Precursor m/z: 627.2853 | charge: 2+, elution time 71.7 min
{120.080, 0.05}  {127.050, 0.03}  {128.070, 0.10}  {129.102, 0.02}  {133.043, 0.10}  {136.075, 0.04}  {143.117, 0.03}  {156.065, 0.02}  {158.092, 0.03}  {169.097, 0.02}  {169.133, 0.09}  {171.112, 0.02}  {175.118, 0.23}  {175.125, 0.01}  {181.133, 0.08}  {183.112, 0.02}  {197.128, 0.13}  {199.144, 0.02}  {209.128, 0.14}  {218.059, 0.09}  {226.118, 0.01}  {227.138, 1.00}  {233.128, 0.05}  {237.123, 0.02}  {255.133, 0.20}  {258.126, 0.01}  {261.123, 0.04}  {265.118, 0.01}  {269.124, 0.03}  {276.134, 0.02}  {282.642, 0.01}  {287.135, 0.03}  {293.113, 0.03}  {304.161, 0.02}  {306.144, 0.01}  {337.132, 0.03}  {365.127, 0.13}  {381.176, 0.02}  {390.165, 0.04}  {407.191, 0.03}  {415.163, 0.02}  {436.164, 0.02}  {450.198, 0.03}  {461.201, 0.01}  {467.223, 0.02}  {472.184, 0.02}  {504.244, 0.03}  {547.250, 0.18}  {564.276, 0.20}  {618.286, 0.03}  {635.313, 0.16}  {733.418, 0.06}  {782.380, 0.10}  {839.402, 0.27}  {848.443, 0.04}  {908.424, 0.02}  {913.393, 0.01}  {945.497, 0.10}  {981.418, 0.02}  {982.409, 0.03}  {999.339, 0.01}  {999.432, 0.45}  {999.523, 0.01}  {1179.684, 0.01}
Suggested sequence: [Delta:H(2)C(2)]-EVC[Carbamidomethyl]GFAPYER (good)
Monoisotopic mass: 1252.5547 Da
Precursor error: +1.1 ppm
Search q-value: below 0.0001
Protein: Large ribosomal subunit protein eL36 (RPL36, Q9Y3U8)
Labelled peaks:
m/z 175.118: y1
m/z 304.161: y2
m/z 467.223: y3
m/z 564.276: y4
m/z 635.313: y5
m/z 782.380: y6
m/z 839.402: y7
m/z 999.432: y8
m/z 156.065: b1
m/z 255.133: b2
m/z 415.163: b3
m/z 472.184: b4
m/z 158.092: y1-NH3
m/z 287.135: y2-NH3
m/z 450.198: y3-NH3
m/z 547.250: y4-NH3
m/z 981.418: y8-H2O
m/z 982.409: y8-NH3
m/z 237.123: b2-H2O
m/z 128.070: a1
m/z 227.138: a2
m/z 169.097: int. AP
m/z 218.059: int. C[Carbamidomethyl]G
m/z 233.128: int. PY-CO
m/z 261.123: int. PY
m/z 265.118: int. YE-CO
m/z 276.134: int. GFA
m/z 293.113: int. YE
m/z 365.127: int. C[Carbamidomethyl]GF
m/z 390.165: int. PYE
m/z 436.164: int. C[Carbamidomethyl]GFA
m/z 461.201: int. APYE
m/z 120.080: Imm-F
m/z 133.043: Imm-C(cam)
m/z 136.075: Imm-Y

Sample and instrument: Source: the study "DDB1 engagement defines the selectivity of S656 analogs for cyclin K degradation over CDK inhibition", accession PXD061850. Sample origin: Homo sapiens. Experimental condition: strain: OCI-AML5; material: cells. Proteins were cut into peptides with trypsin. Which instrument and fragmentation? Q Exactive HF and HCD.